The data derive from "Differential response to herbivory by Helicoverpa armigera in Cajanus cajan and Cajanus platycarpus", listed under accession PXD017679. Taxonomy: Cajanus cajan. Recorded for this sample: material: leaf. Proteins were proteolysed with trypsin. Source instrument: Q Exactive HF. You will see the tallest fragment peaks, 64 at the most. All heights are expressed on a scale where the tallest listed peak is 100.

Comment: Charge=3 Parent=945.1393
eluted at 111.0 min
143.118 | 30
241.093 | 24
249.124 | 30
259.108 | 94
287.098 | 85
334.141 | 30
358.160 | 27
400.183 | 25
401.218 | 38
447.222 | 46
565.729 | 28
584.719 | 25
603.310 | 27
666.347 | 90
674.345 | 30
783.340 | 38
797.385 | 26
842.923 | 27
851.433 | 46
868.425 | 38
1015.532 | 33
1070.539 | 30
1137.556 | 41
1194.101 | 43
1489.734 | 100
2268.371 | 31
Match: EFGIIDEVIDQ[+0.9840]RPMTLVSDAVGNEGK, probability 30%
Measured neutral mass: 2832.396 Da
Fragment annotation: 249.124 [a2], 259.108 [b2-H2O], 334.141 [b3], 358.160 [int IDE], 400.183 [int VGNE], 447.222 [b4], 603.310 [y6], 674.345 [y7], 842.923 [y16-H2O++], 1015.532 [y19++], 1070.539 [y11-H2O], 1137.556 [y21++], 1194.101 [b22++]